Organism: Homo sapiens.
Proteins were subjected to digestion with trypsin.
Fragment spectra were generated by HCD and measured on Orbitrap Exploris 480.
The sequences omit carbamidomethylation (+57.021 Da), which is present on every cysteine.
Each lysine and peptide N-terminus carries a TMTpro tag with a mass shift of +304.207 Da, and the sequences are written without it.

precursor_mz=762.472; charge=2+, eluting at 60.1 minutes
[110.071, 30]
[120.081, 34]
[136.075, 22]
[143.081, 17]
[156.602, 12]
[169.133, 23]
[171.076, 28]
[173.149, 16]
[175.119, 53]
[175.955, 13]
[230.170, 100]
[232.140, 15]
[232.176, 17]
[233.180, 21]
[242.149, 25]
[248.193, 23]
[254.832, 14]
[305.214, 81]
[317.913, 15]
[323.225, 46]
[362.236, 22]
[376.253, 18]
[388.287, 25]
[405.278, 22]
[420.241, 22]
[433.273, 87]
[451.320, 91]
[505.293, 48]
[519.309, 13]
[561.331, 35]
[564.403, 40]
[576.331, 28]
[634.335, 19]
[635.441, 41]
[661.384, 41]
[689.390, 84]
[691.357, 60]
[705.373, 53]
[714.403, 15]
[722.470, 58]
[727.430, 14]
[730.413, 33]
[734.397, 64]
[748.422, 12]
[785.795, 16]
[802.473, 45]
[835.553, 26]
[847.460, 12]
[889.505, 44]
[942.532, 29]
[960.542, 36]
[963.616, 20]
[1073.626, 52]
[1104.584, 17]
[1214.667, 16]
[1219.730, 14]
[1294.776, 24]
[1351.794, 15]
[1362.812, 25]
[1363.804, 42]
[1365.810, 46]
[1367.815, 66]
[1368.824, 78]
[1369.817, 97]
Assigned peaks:
305.214,whole tag
405.278,a1
433.273,b1
451.320,y1
561.331,b2
564.403,y2
635.441,y3
689.390,b3
722.470,y4
802.473,b4
835.553,y5
889.505,b5
942.532,b6-H2O
960.542,b6
963.616,y6
1073.626,b7
Sequence: QQQLSALK (99%)
Modifications: only the fixed ones; Chemical formula: C55[13C]14H120N14[15N]4O19; Explained intensity: 35%; Cleavages seen: 7 of 7; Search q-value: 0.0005; Source protein: Myosin-10 (MYH10, P35580); Taxon: Homo sapiens; Residues whose order the peaks leave open: none